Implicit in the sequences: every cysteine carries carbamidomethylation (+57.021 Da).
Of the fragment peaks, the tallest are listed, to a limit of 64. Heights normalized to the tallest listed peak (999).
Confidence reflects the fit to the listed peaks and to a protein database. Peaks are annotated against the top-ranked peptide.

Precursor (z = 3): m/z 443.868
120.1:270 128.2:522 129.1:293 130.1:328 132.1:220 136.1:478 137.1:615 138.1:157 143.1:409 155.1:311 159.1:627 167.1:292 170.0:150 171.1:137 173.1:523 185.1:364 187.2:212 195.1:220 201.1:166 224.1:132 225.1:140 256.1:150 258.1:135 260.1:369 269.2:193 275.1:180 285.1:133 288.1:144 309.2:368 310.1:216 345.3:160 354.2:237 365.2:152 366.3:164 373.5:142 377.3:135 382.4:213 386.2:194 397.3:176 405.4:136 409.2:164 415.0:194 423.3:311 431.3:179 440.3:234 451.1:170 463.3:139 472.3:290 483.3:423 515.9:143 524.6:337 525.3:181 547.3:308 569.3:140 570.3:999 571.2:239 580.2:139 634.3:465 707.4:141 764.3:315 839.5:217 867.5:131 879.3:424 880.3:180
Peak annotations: y1 = 185.1, y2 = 256.1, y5 = 547.3, y6 = 634.3, y8++ = 415.0, y9++ = 472.3, b2 = 201.1, y1-H2O = 167.1, a2 = 173.1, y10+++ or y7-H2O++ = 377.3, y7++ or y3-NH3 = 386.2, imm W = 159.1
Possible identities:
* VTWDGHSGSM(ox)AR(+10) - confident
Modified residues: oxidation on M10 and a heavy SILAC label on R12 | Formula: C48[13C]6H82N14[15N]4O19S | Explained intensity: 22% | From protein: Splicing factor 3A subunit 1 (SF3A1, Q15459) | Position in protein: 500-511 | Organism: Homo sapiens | Precursor neutral mass: 1328.582 Da

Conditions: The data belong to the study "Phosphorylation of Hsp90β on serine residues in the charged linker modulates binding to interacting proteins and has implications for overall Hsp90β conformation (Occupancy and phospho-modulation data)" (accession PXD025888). The sample was sourced from Homo sapiens. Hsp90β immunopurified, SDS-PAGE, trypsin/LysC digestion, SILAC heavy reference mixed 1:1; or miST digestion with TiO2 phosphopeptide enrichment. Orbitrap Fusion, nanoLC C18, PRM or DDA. MS used: Orbitrap Fusion. Fragments were measured at unit resolution, so match them within 0.5 m/z.